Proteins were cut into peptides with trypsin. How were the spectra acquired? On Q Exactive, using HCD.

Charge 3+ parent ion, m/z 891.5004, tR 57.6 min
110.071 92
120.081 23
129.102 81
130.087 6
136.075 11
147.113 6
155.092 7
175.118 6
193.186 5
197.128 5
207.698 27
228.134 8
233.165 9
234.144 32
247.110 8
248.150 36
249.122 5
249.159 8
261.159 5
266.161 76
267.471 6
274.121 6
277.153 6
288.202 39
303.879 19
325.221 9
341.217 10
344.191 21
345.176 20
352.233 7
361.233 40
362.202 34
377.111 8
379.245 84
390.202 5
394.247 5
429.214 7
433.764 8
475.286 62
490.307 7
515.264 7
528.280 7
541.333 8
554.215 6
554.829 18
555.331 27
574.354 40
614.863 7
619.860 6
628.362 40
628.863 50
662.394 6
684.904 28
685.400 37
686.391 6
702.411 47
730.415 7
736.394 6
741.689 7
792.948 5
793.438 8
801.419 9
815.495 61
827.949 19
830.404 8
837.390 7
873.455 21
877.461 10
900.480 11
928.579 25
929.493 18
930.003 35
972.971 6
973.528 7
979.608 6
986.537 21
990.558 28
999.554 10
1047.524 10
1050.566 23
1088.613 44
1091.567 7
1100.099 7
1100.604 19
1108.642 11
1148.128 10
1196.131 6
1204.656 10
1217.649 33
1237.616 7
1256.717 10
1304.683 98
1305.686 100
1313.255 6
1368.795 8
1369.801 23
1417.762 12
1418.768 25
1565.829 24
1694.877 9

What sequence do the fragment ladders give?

The neutral mass of the precursor (m/z 891.5004, 3+) is 2671.479 Da.

Starting from water plus a proton (19.018), the y series reads from the C-terminus:
y1 147.113: +128.095 = K
y2 234.144: +87.031 = S
y3 362.202: +128.058 = Q
y4 475.286: +113.084 = L/I
y5 574.354: +99.068 = V
y6 702.411: +128.057 = Q
y7 815.495: +113.084 = L/I
y8 928.579: +113.084 = L/I
y9 1088.613: +160.034 = C(+57.02)
y10 1217.649: +129.036 = E
y11 1304.683: +87.034 = S
y12 1417.762: +113.079 = L/I
Remaining mass between the last y ion and MH+: 1254.72 = an unassigned stretch

Beginning at a proton (1.007), read the b ions from the N-terminus:
b2 266.161: +265.154 = a gap that fits H + K (order open)
b3 379.245: +113.084 = L/I
b 979.608: +600.363 = an unassigned stretch
b 1108.642: +129.034 = E
b 1368.795: +260.153 = a gap that fits F + L/I (order open)

The complement of y 1417.762 lies 147.09 from b 1108.642: F

Partial sequence: {265.154}L{600.363}EFLSEC(cam)LLQVLQSK. Mass does not tell L from I, so L stands for either.

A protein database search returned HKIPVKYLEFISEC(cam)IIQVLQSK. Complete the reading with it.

- HK: calculated 265.154, observed 265.154
- PVKYL: calculated 600.364, observed 600.363
Peptide mass: 2671.477 Da (calculated).

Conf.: very strong
Peak assignments: y1 147.113 | y2 234.144 | y3 362.202 | y4 475.286 | y5 574.354 | y6 702.411 | y7 815.495 | y8 928.579 | y9 1088.613 | y10 1217.649 | y11 1304.683 | y12 1417.762 | b2 266.161 | b3 379.245 | b6^2 352.233 | b7^2 433.764 | b8 979.608 | b8^2 490.307 | b9 1108.642 | b9^2 554.829 | b10^2 628.362 | b11 1368.795 | b11^2 684.904 | b13^2 792.948 | b15^2 929.493 | y1-18 129.102 | y1-17 130.087 | y3-18 344.191 | y3-17 345.176 | b2-18 248.150 | b3-18 361.233 | int. PV 197.128 | int. QV 228.134 | int. FI-28 233.165 | int. YL-28 249.159 | int. FI 261.159 | int. C(cam)I 274.121 | int. YL 277.153 | int. PVK 325.221 | int. IQV 341.217 | int. SEC(cam) 377.111 | int. LEF 390.202 | int. C(cam)IIQ 515.264 | int. PVKYLE 730.415 | immonium H 110.071 | immonium F 120.081 | immonium Y 136.075 | b10^2 iso1 628.863 | b11^2 iso1 685.400 | y11 iso1 1305.686